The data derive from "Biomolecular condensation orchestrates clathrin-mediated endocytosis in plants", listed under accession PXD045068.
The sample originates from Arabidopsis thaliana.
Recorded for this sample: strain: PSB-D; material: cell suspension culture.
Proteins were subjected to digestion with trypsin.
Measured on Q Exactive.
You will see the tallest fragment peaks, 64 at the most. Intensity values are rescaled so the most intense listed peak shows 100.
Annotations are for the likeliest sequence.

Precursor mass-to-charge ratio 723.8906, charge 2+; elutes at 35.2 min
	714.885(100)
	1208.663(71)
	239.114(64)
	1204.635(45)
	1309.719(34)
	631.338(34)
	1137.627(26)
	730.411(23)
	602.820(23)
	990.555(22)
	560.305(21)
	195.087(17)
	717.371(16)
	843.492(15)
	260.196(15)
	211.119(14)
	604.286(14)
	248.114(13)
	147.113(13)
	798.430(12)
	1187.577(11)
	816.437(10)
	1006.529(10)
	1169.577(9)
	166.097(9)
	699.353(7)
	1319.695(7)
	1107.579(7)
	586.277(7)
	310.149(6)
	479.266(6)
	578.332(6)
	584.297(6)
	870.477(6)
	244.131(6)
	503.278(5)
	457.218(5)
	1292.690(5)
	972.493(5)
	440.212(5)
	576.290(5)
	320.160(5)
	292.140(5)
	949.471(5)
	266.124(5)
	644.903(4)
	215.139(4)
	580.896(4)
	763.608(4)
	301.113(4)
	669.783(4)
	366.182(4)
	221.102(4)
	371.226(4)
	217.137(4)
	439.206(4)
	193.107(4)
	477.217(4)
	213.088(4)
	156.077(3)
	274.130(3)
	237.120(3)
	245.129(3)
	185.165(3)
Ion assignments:
y1 147.11
y2 260.20
y4 503.28
y5 560.31
y6 631.34
y7 730.41
y8 843.49
y9 990.56
y10 1137.63
y11 1208.66
y12 1309.72
b2 239.11
b3 310.15
b4 457.22
b5 604.29
b6 717.37
b7 816.44
b11 1187.58
y3-H2O 371.23
y12-NH3 1292.69
b2-H2O 221.10
b3-H2O 292.14
b4-H2O 439.21
b5-H2O 586.28
b6-H2O 699.35
b7-H2O 798.43
b11-H2O 1169.58
a2 211.12
a5 576.29
parent-H2O 2+ 714.89
internal-GNE 301.11
internal-TAF 320.16
internal-AFF 366.18
internal-AFFL 479.27
First choice: HTAFFLVAGNELK
P(correct): 99%
Modifications: none | Monoisotopic mass: 1445.7667 Da | Order taken from the database: N10-E11